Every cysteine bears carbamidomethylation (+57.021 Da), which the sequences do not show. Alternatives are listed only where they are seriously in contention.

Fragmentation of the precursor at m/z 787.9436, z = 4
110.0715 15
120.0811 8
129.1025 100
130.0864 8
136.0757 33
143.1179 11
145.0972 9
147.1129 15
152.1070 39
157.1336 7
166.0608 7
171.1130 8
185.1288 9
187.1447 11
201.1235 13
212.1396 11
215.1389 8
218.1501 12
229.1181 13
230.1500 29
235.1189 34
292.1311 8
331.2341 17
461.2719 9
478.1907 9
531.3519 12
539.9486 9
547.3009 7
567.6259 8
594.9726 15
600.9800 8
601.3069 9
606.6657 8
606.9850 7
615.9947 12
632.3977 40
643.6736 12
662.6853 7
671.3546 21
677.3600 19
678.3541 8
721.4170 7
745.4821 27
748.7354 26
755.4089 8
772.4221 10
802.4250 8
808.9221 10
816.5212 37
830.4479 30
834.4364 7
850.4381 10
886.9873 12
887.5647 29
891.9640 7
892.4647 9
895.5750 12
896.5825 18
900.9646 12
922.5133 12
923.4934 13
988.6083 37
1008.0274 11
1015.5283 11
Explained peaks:
147.1129 y1 +K
218.1501 y2 +A
331.2341 y3 +L
531.3519 y5 +TV
632.3977 y6 +T
745.4821 y7 +I
816.5212 y8 +A
887.5647 y9 +A
988.6083 y10 +T
230.1500 b2 +TK
923.4934 b17²⁺
615.9947 b17³⁺
129.1025 y1-H2O
130.0864 y1-NH3
201.1235 y2-NH3
212.1396 b2-H2O
1015.5283 b19-H2O²⁺
547.3009 int PHVNV
110.0715 immonium H
Peptide call: TKPHVNVGTIGHVDHGK(cr)TTLTAAITTVLAK - 0.90
PTMs: crotonylation on K17
Calculated monoisotopic mass: 3147.7404 Da
Precursor error: +1.5 ppm
Intensity explained: 44%
Cleavages seen: 11 of 29
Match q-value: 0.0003
Protein: Elongation factor Tu (tufA, P0A6N3)
Position in protein: 9-38
Neutral mass: 3147.745 Da
Order not shown by the fragments: T1-K2, P3-K17, T18-L20, T26-V27

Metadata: Species: Escherichia coli. Recorded for this sample: material: whole-cell protein; genotype: wild type; extract: crotonyl-lysine peptide enrichment. Proteins were proteolysed with trypsin. Spectra from Q Exactive, fragmentation method HCD.